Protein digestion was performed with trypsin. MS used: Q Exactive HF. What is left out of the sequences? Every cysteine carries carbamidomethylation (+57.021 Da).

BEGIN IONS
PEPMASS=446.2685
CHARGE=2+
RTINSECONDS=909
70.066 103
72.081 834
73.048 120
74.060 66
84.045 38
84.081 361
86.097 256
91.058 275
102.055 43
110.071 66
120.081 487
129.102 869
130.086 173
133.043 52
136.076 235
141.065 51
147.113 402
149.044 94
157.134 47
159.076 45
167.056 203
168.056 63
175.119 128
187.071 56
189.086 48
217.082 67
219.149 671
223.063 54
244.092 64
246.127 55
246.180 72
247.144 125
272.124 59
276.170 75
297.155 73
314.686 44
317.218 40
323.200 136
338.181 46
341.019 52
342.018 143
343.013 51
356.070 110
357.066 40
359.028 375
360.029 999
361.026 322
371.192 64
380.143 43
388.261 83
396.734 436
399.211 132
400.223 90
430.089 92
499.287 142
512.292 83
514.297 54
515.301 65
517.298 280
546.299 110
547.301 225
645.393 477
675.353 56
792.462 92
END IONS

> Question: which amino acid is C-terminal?
Lysine (K)

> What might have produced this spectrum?
1. VFKEAAVK - 0.99

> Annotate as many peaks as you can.
147.113: y1; 246.180: y2; 317.218: y3; 517.298: y5; 645.393: y6; 323.200: y6^2+; 792.462: y7; 396.734: y7^2+; 247.144: b2; 129.102: y1-H2O; 130.086: y1-NH3; 499.287: y5-H2O; 314.686: y6-NH3^2+; 219.149: a2; 272.124: internal-EAA; 371.192: internal-EAAV; 72.081: imm V; 84.045: imm E-H2O; 84.081: imm K-NH3; 102.055: imm E; 120.081: imm F